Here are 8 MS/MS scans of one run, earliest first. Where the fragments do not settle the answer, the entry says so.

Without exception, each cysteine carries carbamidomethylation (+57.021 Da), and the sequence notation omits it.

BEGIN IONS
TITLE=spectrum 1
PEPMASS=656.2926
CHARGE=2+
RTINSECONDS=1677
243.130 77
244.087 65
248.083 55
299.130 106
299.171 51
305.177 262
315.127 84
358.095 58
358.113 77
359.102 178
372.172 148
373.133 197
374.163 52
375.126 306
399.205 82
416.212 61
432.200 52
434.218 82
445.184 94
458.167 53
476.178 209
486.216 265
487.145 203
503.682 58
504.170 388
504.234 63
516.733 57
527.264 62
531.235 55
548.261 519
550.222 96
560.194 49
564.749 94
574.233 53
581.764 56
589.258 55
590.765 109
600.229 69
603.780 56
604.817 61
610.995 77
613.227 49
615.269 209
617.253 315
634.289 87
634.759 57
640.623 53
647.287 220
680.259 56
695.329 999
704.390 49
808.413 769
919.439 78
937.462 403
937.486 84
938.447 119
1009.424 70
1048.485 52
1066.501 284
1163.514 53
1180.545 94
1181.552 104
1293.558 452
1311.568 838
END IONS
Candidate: MNEELFNEASK
Probability correct: 99%
Elemental formula: C55H86N14O21S
Matched intensity: 72%
Peaks accounted for: 695.33 = y(6), 1311.57 = precursor, 808.41 = y(7), 548.26 = y(5), 937.46 = y(8), 504.17 = b(4), 617.25 = b(5), 375.13 = b(3), 1066.50 = y(9), 486.22 = int NEEL, 305.18 = y(3), 647.29 = precursor-H2O++, 476.18 = a(4), 487.15 = b(4)-NH3, 373.13 = int NEE, 372.17 = int EEL, 590.77 = y(10)++, 1181.55 = y(10) M+1, 1180.55 = y(10), 315.13 = int NEA, 434.22 = y(4), 919.44 = y(8)-H2O, 243.13 = int EL, 358.11 = b(3)-NH3, 600.23 = b(5)-NH3, 416.21 = y(4)-H2O, 581.76 = y(10)-H2O++, 531.24 = y(5)-NH3, 589.26 = a(5), 1163.51 = y(10)-NH3, 1048.49 = y(9)-H2O

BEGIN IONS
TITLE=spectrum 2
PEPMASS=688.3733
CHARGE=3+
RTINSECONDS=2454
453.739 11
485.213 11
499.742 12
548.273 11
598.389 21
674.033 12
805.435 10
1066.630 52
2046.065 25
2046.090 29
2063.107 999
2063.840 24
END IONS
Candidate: TGIGRPGPCTPWGKPALGLK
Probability correct: 60%
Could also be: something unlisted, probability 40%
Peaks accounted for: 1066.63 = y(10), 598.39 = y(6)

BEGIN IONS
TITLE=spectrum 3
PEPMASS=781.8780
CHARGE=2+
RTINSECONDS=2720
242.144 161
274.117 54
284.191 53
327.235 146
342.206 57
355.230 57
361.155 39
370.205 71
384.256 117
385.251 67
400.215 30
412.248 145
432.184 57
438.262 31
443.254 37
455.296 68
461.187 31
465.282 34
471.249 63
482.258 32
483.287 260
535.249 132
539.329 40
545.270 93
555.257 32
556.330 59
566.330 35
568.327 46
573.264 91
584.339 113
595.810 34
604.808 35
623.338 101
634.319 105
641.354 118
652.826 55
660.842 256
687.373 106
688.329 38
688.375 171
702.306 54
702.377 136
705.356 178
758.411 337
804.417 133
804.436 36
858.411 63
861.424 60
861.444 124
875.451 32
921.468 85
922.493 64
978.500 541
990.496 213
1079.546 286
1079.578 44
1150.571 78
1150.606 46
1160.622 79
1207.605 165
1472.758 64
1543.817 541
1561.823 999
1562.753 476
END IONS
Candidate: LCEGIEGVAVEMQK
Probability correct: 90%
Elemental formula: C65H111N17O23S2
Matched intensity: 21%
Peaks accounted for: 1562.75 = precursor, 990.50 = y(9), 705.36 = y(6), 535.25 = y(4), 861.44 = y(8), 634.32 = y(5), 545.27 = a(5), 573.26 = b(5), 858.41 = b(8), 274.12 = b(2), 702.31 = b(6), 688.33 = y(6)-NH3, 804.44 = y(7), 555.26 = b(5)-H2O
Another precursor seems to contribute: AGIIGATGYAGNEIVR, 2+, precursor 781.41. Ions: 355.23 = b(4), 483.29 = b(6), 584.34 = b(7), 641.35 = b(8), 687.37 = y(6), 758.41 = y(7), 804.42 = b(9), 875.45 = b(10), 921.47 = y(8), 978.50 = y(9), 1079.55 = y(10), 1150.57 = y(11), 1207.61 = y(12)

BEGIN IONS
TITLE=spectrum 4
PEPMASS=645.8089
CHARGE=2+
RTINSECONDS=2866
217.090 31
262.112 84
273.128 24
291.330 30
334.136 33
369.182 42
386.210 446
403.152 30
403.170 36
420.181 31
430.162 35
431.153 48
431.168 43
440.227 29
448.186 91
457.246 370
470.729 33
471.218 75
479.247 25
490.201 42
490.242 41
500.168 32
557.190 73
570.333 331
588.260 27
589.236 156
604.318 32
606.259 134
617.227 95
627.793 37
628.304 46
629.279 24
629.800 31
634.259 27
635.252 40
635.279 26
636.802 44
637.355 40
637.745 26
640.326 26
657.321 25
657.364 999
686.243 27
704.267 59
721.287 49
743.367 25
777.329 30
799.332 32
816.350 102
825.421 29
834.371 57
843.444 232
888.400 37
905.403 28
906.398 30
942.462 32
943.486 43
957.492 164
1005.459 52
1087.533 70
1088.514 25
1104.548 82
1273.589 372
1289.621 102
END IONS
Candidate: GEFNWSLAPNR
Probability correct: 99%
Elemental formula: C58H83N17O17
Matched intensity: 67%
Peaks accounted for: 657.36 = y(6), 386.21 = y(3), 457.25 = y(4), 570.33 = y(5), 843.44 = y(7), 957.49 = y(8), 606.26 = a(5), 816.35 = b(7)-H2O, 617.23 = b(5)-NH3, 448.19 = b(4), 1104.55 = y(9), 1087.53 = y(9)-NH3, 704.27 = b(6)-NH3, 834.37 = b(7), 721.29 = b(6), 431.15 = b(4)-NH3, 636.80 = precursor-H2O++, 369.18 = y(3)-NH3, 888.40 = b(8)-NH3, 430.16 = b(4)-H2O, 334.14 = b(3), 470.73 = y(8)-NH3++, 440.23 = y(4)-NH3, 825.42 = y(7)-H2O, 905.40 = b(8), 634.26 = b(5), 640.33 = y(6)-NH3, 479.25 = y(8)++

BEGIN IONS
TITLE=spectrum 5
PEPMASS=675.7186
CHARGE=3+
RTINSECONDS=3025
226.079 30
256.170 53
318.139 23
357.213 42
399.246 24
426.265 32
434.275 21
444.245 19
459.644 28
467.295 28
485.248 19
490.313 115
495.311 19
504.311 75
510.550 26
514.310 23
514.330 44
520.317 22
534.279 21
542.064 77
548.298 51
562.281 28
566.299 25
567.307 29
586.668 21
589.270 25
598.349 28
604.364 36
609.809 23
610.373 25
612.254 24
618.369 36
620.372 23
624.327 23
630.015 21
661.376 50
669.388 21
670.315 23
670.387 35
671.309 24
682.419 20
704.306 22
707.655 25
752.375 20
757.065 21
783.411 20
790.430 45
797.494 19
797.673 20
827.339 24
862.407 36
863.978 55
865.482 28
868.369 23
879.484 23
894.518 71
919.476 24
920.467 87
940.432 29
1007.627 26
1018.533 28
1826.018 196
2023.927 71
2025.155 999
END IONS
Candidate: AKVELKQPIVEEISNSIK
Probability correct: 90%
Elemental formula: C90H157N23O29
Matched intensity: 54%
Peaks accounted for: 2025.16 = precursor, 1826.02 = y(16), 504.31 = b(9)++, 863.98 = y(15)++, 548.30 = y(5), 661.38 = y(6), 790.43 = y(7), 357.21 = int KVE, 618.37 = b(11)++, 467.30 = int LKQP, 1018.53 = y(9), 1007.63 = b(9), 399.25 = b(7)++, 919.48 = y(8), 495.31 = b(9)-H2O++, 797.49 = b(7), 444.25 = y(4)-NH3

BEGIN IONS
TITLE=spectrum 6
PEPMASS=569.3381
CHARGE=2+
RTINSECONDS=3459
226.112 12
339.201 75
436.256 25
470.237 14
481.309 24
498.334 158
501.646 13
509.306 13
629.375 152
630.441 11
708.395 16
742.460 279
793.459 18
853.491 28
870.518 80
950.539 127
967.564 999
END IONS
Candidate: AVPQLMPIIR
Probability correct: 99%
Elemental formula: C52H92N14O12S
Matched intensity: 95%
Peaks accounted for: 967.56 = y(8), 742.46 = y(6), 498.33 = y(4), 629.38 = y(5), 950.54 = y(8)-NH3, 870.52 = y(7), 339.20 = int PQL, 853.49 = y(7)-NH3, 481.31 = y(4)-NH3, 470.24 = int PQLM, 509.31 = b(5)

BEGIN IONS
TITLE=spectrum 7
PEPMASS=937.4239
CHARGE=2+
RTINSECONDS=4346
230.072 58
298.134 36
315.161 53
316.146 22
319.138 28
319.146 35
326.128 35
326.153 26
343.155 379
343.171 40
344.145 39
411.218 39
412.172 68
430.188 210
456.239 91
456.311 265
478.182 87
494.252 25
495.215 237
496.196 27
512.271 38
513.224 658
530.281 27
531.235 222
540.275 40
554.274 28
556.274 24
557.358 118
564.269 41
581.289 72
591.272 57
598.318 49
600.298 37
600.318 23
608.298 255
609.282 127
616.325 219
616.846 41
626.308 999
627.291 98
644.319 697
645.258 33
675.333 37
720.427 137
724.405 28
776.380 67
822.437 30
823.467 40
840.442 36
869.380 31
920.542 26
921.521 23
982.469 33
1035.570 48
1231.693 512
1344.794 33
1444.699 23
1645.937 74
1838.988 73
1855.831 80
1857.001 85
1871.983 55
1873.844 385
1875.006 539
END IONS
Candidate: FGNAGNTMVIEEFMTGR
Probability correct: 60%
Could also be: something unlisted, probability 40%
Peaks accounted for: 645.26 = b(7)-NH3, 982.47 = y(8), 869.38 = y(7), 319.14 = b(3)

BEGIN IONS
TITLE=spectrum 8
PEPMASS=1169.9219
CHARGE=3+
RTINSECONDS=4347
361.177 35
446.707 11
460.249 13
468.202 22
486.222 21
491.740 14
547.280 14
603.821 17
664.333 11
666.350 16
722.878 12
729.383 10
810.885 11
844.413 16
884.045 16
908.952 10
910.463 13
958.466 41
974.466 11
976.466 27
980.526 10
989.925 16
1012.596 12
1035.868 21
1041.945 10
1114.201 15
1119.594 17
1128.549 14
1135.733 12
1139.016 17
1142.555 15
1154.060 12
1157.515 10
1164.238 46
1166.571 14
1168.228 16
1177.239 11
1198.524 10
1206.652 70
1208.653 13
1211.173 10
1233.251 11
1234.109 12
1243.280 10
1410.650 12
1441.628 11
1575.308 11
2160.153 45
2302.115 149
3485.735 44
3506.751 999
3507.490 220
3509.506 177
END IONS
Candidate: AASHVTVNEALIPTGTEPVTGIYDLNDGPTLEGR
Probability correct: 90%
Elemental formula: C152H243N41O54
Matched intensity: 20%
Peaks accounted for: 2302.12 = y(22), 1206.65 = b(12), 1164.24 = precursor-NH3+++, 958.47 = y(9), 361.18 = y(3), 603.82 = b(12)++, 666.35 = b(7), 844.41 = y(8), 1142.56 = y(22)-H2O++, 547.28 = b(11)++, 722.88 = b(15)-NH3++, 810.89 = y(15)++, 446.71 = b(9)-NH3++, 729.38 = y(7), 908.95 = y(17)++

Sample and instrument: The proteins had been digested by trypsin.